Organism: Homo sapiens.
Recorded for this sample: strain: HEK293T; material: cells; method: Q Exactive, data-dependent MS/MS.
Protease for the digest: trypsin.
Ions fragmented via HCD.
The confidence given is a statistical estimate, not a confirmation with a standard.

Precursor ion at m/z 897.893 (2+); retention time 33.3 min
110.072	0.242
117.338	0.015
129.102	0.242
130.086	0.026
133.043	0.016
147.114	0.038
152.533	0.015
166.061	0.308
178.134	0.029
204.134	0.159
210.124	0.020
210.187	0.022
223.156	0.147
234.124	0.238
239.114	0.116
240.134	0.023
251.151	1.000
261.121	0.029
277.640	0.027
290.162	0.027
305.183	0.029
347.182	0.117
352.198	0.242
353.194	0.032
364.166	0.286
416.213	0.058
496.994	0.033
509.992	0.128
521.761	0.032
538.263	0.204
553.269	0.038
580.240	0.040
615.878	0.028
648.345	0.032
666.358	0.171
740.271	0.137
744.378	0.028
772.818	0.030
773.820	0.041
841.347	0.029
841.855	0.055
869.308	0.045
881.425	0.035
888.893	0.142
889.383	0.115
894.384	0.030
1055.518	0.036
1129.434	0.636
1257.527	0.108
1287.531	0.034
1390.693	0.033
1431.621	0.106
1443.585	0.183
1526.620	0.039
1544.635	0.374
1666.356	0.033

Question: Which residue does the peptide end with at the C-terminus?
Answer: K, that is, lysine.

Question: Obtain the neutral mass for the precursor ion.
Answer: It is 1793.771 Da, since (m/z − 1.00728) × 2 gives that value.

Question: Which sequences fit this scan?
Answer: IHTGEKPYEC(cam)SEC(cam)GK (confidence 90%)

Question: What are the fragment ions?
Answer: 147.114 -> y1 | 204.134 -> y2 | 364.166 -> y3 | 580.240 -> y5 | 740.271 -> y6 | 869.308 -> y7 | 1129.434 -> y9 | 1257.527 -> y10 | 1443.585 -> y12 | 1544.635 -> y13 | 772.818 -> y13++ | 841.347 -> y14++ | 251.151 -> b2 | 352.198 -> b3 | 538.263 -> b5 | 666.358 -> b6 | 1055.518 -> b9 | 1431.621 -> b12 | 129.102 -> y1-H2O | 130.086 -> y1-NH3 | 1526.620 -> y13-H2O | 648.345 -> b6-H2O | 223.156 -> a2 | 888.893 -> precursor-H2O++ | 889.383 -> precursor-NH3++ | 239.114 -> int(HT) | 416.213 -> int(TGEK) | 110.072 -> H immonium | 133.043 -> C(cam) immonium | 841.855 -> y14++ 13C

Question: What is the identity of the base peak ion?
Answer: m/z 251.151 corresponds to b2, i.e. the first 2 residues (IH), charge 1+.

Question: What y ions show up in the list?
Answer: y1, y2, y3, y5, y6, y7, y9, y10, y12, y13 and y14.